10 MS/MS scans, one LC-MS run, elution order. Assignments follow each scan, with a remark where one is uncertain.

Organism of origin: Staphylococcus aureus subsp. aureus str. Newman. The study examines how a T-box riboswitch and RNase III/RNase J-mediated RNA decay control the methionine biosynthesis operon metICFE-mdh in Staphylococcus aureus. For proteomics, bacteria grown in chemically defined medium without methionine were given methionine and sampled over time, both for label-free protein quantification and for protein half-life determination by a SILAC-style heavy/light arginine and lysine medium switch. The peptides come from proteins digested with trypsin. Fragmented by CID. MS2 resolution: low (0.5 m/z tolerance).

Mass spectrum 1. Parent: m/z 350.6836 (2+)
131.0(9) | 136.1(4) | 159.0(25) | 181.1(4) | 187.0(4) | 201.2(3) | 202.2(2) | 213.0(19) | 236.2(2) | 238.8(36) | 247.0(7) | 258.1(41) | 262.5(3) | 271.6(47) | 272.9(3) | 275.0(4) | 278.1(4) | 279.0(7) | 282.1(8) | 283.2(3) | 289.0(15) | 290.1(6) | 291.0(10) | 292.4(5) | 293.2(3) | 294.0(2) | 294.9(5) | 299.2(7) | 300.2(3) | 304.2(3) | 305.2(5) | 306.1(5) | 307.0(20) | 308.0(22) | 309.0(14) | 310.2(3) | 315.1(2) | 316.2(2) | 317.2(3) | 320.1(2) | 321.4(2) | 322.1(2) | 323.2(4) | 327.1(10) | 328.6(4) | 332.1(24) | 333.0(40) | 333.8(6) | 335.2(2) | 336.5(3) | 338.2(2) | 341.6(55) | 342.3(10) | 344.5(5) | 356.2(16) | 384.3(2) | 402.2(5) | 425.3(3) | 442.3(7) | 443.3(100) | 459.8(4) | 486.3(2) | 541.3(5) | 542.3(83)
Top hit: SAVSGGGR[+10.0083], 98%
Modified residues: a heavy SILAC label on R8
Chemical formula: C20[13C]6H47N7[15N]4O11
Bond coverage: 4 of 7
Annotation: 131.0 (a(2)); 159.0 (b(2)); 258.1 (b(3)); 271.6 (y(6)^2); 299.2 (y(3)); 327.1 (b(4)-H2O); 341.6 (precursor-H2O^2); 356.2 (y(4)); 384.3 (b(5)-H2O); 402.2 (b(5)); 443.3 (y(5)); 542.3 (y(6))

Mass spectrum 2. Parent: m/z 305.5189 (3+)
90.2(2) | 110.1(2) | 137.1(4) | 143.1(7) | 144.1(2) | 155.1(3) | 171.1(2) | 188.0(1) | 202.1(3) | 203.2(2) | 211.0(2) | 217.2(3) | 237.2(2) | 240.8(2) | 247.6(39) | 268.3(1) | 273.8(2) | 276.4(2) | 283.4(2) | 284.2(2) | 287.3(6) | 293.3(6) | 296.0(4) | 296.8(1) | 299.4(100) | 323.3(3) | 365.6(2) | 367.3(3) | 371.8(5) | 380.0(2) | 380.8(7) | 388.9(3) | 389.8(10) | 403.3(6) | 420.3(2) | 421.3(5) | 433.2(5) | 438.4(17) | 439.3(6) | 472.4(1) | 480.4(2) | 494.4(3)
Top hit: K[+8.0142]FHPLEK[+8.0142], 75%; alternatively something unlisted, 25%
Annotation: 110.1 (Imm-H); 155.1 (y(1)); 247.6 (y(4)^2); 299.4 (precursor-H2O^3); 389.8 (y(6)^2); 403.3 (b(3)-H2O); 421.3 (b(3)); 494.4 (y(4))

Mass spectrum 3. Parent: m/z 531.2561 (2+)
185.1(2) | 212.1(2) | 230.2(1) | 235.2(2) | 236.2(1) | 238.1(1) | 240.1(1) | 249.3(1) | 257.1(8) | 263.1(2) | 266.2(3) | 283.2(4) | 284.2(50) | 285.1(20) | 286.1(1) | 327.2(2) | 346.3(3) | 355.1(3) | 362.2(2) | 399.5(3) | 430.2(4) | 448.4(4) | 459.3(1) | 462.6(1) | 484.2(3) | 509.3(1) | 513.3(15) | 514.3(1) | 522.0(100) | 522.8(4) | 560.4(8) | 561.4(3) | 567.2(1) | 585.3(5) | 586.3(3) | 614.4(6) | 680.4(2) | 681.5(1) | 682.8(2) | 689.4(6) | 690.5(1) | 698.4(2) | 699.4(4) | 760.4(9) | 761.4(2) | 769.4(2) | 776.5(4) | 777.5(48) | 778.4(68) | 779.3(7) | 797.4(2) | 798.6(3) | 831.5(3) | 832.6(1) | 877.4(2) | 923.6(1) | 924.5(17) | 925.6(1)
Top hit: HFYTNDVR[+10.0083], 99%
Modified residues: a heavy SILAC label on R8
Chemical formula: C41[13C]6H66N10[15N]4O14
Bond coverage: 6 of 7
Annotation: 284.2 (y(2)); 399.5 (y(3)); 430.2 (b(3)-H2O); 448.4 (b(3)); 513.3 (y(4)); 514.3 (y(4) iso1); 522.0 (precursor-H2O^2); 614.4 (y(5)); 760.4 (b(6)-H2O or y(6)-NH3); 777.5 (y(6)); 778.4 (b(6)); 779.3 (b(6) iso1); 924.5 (y(7)); 925.6 (y(7) iso1)

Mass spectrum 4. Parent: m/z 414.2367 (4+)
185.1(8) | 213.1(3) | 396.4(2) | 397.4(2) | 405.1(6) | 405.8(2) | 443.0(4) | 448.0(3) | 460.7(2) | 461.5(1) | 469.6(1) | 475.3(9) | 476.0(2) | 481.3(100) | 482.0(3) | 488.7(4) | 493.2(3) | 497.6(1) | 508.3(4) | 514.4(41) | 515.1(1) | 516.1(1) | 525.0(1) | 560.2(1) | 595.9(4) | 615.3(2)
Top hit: LVDK[+8.0142]AAQSNLIHSNK[+8.0142], 99%
Modified residues: a heavy SILAC label on K4 and a heavy SILAC label on K15
Chemical formula: C58[13C]12H120N18[15N]4O23
Bond coverage: 5 of 14
Annotation: 185.1 (a(2)); 213.1 (b(2)); 460.7 (y(8)^2); 475.3 (y(4)-H2O or y(13)-H2O^3); 481.3 (y(13)^3); 493.2 (y(4)); 514.4 (y(14)^3); 595.9 (y(11)^2)

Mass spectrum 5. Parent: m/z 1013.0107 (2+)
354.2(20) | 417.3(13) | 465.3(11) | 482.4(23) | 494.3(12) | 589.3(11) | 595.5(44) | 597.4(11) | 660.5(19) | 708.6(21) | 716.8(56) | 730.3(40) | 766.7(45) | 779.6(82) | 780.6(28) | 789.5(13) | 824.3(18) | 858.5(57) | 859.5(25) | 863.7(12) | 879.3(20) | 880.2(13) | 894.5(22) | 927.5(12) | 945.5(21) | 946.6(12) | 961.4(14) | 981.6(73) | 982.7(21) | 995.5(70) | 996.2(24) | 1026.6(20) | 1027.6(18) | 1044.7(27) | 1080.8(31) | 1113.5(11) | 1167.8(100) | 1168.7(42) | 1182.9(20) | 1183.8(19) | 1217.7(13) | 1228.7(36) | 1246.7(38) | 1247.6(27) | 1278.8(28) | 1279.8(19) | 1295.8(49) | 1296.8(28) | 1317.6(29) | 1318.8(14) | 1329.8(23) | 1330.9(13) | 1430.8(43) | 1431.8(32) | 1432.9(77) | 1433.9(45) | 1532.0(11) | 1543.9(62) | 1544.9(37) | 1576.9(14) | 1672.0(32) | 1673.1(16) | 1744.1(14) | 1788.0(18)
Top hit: SYQDVHQSVSDALIQAQK[+8.0142], 99%
Modified residues: a heavy SILAC label on K18
Chemical formula: C80[13C]6H137N23[15N]2O31
Bond coverage: 13 of 17
Annotation: 354.2 (y(3)); 465.3 (y(4)-NH3); 482.4 (y(4)); 494.3 (b(4)); 595.5 (y(5)); 708.6 (y(6)); 716.8 (y(13)^2); 730.3 (b(6)); 766.7 (y(14)^2); 779.6 (y(7)); 780.6 (y(7) iso1); 824.3 (y(15)^2); 858.5 (b(7)); 859.5 (b(7) iso1); 894.5 (y(8)); 927.5 (b(8)-H2O); 945.5 (b(8)); 946.6 (b(8) iso1); 981.6 (y(9)); 982.7 (y(9) iso1); 1026.6 (b(9)-H2O); 1044.7 (b(9)); 1080.8 (y(10)); 1113.5 (b(10)-H2O); 1167.8 (y(11)); 1168.7 (y(11) iso1); 1228.7 (b(11)-H2O); 1246.7 (b(11)); 1247.6 (b(11) iso1); 1278.8 (y(12)-NH3); 1279.8 (y(12)-NH3 iso1); 1295.8 (y(12)); 1296.8 (y(12) iso1); 1317.6 (b(12)); 1318.8 (b(12) iso1); 1430.8 (b(13)); 1431.8 (b(13) iso1); 1432.9 (y(13)); 1433.9 (y(13) iso1); 1532.0 (y(14)); 1543.9 (b(14)); 1544.9 (b(14) iso1); 1672.0 (b(15)); 1673.1 (b(15) iso1)

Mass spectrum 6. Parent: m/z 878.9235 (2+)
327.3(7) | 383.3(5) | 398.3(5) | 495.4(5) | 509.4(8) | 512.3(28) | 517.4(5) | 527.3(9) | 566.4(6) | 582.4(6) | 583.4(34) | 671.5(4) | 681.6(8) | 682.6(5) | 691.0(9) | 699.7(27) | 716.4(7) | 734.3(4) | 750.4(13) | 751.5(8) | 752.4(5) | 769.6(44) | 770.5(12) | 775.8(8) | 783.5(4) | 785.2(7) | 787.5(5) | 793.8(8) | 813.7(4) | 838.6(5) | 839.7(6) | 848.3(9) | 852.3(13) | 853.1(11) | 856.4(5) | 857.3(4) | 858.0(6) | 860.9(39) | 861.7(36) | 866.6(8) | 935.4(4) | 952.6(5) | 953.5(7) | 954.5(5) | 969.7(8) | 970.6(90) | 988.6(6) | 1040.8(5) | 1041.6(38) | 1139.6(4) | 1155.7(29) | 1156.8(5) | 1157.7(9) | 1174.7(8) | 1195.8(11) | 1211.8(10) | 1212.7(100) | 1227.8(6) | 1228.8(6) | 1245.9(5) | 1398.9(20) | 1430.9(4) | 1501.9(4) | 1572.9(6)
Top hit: IGSTWGNASNWANAAAR[+10.0083], 99%
Modified residues: a heavy SILAC label on R17
Chemical formula: C69[13C]6H111N21[15N]4O24
Bond coverage: 13 of 16
Annotation: 327.3 (y(3)); 398.3 (y(4)); 495.4 (y(5)-NH3); 512.3 (y(5)); 517.4 (a(5)); 527.3 (b(5)-H2O); 566.4 (y(6)-NH3); 583.4 (y(6)); 691.0 (y(13)-H2O^2); 716.4 (b(7)); 750.4 (y(14)^2); 769.6 (y(7)); 770.5 (y(7) iso1); 787.5 (b(8)); 866.6 (y(8)-NH3); 952.6 (y(9)-H2O); 953.5 (y(9)-NH3); 954.5 (y(9)-NH3 iso1); 970.6 (y(9)); 988.6 (b(10)); 1041.6 (y(10)); 1155.7 (y(11)); 1157.7 (b(11)-NH3); 1174.7 (b(11)); 1195.8 (y(12)-NH3); 1212.7 (y(12)); 1227.8 (b(12)-H2O); 1398.9 (y(13)); 1430.9 (b(14)); 1501.9 (b(15)); 1572.9 (b(16))

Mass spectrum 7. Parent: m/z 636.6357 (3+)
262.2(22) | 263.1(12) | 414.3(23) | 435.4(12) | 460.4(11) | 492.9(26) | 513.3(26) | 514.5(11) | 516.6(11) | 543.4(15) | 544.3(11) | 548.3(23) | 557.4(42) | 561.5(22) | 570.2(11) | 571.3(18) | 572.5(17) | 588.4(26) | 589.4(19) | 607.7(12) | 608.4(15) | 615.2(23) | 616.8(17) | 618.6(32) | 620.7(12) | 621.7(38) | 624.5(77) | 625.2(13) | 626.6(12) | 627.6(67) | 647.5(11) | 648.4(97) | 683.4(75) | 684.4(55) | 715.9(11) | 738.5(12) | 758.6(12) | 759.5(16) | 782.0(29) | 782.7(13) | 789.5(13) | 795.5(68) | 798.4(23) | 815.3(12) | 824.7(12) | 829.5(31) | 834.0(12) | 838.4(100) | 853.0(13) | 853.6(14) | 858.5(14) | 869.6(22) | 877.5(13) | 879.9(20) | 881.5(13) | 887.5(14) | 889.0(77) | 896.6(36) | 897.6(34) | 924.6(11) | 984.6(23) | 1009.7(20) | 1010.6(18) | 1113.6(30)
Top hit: MTLSHVEADEFSTFASK[+8.0142], 99%
Modified residues: a heavy SILAC label on K17
Chemical formula: C77[13C]6H126N18[15N]2O29S
Bond coverage: 13 of 16
Annotation: 435.4 (b(8)^2); 460.4 (y(4)); 492.9 (b(9)^2 or y(13)^3); 543.4 (y(5)-H2O); 548.3 (b(10)-H2O^2); 557.4 (b(10)^2); 561.5 (y(5)); 620.7 (y(11)^2); 648.4 (y(6)); 715.9 (b(13)-H2O^2); 738.5 (y(13)^2); 782.0 (y(14)^2); 789.5 (b(14)-H2O^2); 795.5 (y(7)); 798.4 (b(7) or b(14)^2); 834.0 (b(15)^2); 838.4 (y(15)^2); 877.5 (b(16)^2); 889.0 (y(16)^2); 924.6 (y(8)); 984.6 (b(9)); 1113.6 (b(10))

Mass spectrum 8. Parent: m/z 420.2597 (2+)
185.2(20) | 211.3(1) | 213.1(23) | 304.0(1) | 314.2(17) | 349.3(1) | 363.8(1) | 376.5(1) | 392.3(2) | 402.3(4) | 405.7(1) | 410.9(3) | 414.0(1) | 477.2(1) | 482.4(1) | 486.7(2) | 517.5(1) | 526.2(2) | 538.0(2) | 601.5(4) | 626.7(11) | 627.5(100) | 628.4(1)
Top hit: none found

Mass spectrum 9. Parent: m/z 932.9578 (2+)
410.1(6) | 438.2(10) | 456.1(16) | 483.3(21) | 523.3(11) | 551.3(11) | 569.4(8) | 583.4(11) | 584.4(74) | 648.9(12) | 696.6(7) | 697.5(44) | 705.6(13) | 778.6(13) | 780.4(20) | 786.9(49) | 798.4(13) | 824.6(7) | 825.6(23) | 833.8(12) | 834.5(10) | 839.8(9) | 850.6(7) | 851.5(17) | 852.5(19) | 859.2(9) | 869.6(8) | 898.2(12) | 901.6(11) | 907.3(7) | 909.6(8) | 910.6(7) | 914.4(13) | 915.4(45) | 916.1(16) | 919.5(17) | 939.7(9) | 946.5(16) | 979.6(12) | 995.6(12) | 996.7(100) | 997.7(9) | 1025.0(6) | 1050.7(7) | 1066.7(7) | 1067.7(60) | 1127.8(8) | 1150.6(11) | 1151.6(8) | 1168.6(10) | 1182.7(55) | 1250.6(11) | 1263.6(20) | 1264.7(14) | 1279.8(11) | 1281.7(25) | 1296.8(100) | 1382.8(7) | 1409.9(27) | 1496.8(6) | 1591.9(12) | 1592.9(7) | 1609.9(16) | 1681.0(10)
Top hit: EYYINDAGNQITNLAR[+10.0083], 99%
Modified residues: a heavy SILAC label on R16
Chemical formula: C74[13C]6H123N19[15N]4O28
Bond coverage: 14 of 15
Annotation: 438.2 (b(3)-H2O); 483.3 (y(4)); 551.3 (b(4)-H2O); 569.4 (b(4)); 584.4 (y(5)); 648.9 (y(12)^2); 696.6 (y(13)-H2O^2); 697.5 (y(6)); 705.6 (y(13)^2); 780.4 (b(6)-H2O); 786.9 (y(14)^2); 798.4 (b(6)); 825.6 (y(7)); 851.5 (b(7)-H2O); 852.5 (b(7)-NH3); 869.6 (b(7)); 909.6 (b(8)-NH3); 939.7 (y(8)); 979.6 (y(9)-NH3); 996.7 (y(9)); 997.7 (y(9) iso1); 1050.7 (y(10)-NH3); 1067.7 (y(10)); 1150.6 (b(10)-H2O); 1168.6 (b(10)); 1182.7 (y(11)); 1263.6 (b(11)-H2O); 1279.8 (y(12)-NH3); 1281.7 (b(11)); 1296.8 (y(12)); 1382.8 (b(12)); 1409.9 (y(13)); 1496.8 (b(13)); 1591.9 (b(14)-H2O); 1609.9 (b(14)); 1681.0 (b(15))

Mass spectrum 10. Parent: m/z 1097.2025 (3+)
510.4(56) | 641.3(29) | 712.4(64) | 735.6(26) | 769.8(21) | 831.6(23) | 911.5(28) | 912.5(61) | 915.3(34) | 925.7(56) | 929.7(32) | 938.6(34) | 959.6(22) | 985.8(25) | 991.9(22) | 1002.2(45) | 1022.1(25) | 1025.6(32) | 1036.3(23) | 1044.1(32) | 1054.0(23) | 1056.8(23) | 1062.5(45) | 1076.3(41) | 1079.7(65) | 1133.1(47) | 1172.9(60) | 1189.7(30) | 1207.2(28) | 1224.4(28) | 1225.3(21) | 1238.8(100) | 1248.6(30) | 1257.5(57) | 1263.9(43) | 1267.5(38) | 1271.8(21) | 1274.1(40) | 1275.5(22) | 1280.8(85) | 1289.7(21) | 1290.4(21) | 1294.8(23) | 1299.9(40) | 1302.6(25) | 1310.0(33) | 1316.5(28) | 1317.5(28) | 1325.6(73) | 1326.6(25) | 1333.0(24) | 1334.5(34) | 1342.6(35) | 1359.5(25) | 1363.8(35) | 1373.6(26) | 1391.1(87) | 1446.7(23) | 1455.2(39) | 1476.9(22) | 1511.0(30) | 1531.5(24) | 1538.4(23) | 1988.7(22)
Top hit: VFQIVDEDGSDSAIVDNALEFLSLAMEPEK[+8.0142], 90%
Modified residues: a heavy SILAC label on K30
Chemical formula: C138[13C]6H225N31[15N]2O52S
Bond coverage: 12 of 29
Annotation: 510.4 (y(4)); 641.3 (y(5)); 712.4 (y(6)); 831.6 (b(7)); 912.5 (y(8)); 929.7 (b(18)-H2O^2); 938.6 (b(18)^2); 1025.6 (y(9)); 1133.1 (b(21)^2); 1172.9 (y(22)^2); 1189.7 (b(22)^2); 1224.4 (b(23)-H2O^2); 1280.8 (b(24)-H2O^2); 1289.7 (b(24)^2); 1294.8 (y(24)^2); 1316.5 (b(25)-H2O^2); 1325.6 (b(25)^2); 1363.8 (b(13)); 1391.1 (b(26)^2); 1455.2 (b(27)^2); 1476.9 (b(14))